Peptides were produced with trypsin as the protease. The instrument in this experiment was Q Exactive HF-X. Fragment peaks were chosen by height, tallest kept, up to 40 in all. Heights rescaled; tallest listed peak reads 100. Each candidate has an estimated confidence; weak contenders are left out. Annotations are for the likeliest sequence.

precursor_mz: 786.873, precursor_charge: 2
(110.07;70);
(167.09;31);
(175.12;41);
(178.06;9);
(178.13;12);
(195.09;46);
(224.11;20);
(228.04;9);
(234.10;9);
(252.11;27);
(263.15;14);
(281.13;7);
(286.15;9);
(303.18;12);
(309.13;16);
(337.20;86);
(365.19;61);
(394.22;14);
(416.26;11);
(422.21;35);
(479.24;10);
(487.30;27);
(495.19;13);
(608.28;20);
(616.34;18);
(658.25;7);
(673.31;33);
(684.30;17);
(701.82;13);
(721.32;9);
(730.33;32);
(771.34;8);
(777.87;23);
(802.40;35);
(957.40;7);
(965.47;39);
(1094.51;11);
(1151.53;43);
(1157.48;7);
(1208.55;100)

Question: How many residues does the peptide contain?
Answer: A total of 15 residues.

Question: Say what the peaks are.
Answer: 175.12 y1 +R | 303.18 y2 +Q | 416.26 y3 +L | 487.30 y4 +A | 616.34 y5 +E | 802.40 y7 +GE | 965.47 y8 +Y | 1094.51 y9 +E | 1151.53 y10 +G | 1208.55 y11 +G | 673.31 y12²⁺ +H | 701.82 y13²⁺ +G | 730.33 y14²⁺ +G | 365.19 b4 | 422.21 b5 +G | 479.24 b6 +G | 608.28 b7 +E | 771.34 b8 +Y | 957.40 b10 +GE | 1157.48 b12 +EA | 286.15 y2-NH3 | 721.32 y14-H2O²⁺ | 337.20 a4 | 394.22 a5 | 777.87 parent-H2O²⁺ | 167.09 GH-CO internal | 195.09 GH internal | 252.11 GGH internal | 309.13 GGHG internal | 110.07 Imm-H

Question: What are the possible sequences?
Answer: IGGHGGEYGEEALQR
Probability: 0.99

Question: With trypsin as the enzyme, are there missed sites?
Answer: There are none.

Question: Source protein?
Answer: Hemoglobin subunit alpha-1/2 (Hba1, P01946), residues 18 to 32 (shared; other genes: 4).